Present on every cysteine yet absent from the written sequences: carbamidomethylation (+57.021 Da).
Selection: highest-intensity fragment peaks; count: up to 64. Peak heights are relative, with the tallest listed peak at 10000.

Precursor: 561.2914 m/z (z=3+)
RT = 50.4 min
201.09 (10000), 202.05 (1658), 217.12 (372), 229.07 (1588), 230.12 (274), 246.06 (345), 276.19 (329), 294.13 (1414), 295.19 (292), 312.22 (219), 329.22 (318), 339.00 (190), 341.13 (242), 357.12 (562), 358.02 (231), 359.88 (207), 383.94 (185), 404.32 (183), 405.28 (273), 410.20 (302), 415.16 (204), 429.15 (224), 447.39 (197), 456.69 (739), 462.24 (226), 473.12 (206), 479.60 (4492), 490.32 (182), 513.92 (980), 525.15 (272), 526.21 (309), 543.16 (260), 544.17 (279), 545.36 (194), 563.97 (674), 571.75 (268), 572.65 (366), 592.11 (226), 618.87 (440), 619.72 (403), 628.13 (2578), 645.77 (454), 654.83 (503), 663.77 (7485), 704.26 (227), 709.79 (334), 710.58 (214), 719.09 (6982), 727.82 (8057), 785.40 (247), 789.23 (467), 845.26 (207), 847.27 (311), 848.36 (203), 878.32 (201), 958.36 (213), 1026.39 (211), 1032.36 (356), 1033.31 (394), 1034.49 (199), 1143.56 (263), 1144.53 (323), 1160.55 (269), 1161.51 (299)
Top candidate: DIQAEVDRYIGQFK
Est. probability: 0.99
Formula: C75H116N20O24; Calculated monoisotopic mass: 1680.8471 Da; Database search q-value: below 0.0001; Species: Bacillus subtilis; Observed mass: 1680.852 Da; Order taken from the database: D1-I2, E5-V6, D7-Q12, F13-K14
Marked peaks: 201.09 [a2], 229.07 [b2], 294.13 [y2], 329.22 [a3], 357.12 [b3], 410.20 [b4-H2O], 462.24 [y4-NH3], 513.92 [y8++], 628.13 [y10++], 663.77 [y11++], 727.82 [y12++], 1026.39 [y8]

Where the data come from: Sample organism: Bacillus subtilis subsp. subtilis NCIB 3610 = ATCC 6051 = DSM 10. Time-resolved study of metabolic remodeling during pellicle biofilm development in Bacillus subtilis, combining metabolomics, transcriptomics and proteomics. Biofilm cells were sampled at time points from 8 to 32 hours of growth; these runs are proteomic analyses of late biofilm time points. The sample: strain: NCIB 3610; material: pellicle biofilm cells; time: 28 h. Cleavage enzyme: trypsin. Precursors were fragmented using HCD. Fragment masses are of low resolution, good to about 0.5 m/z.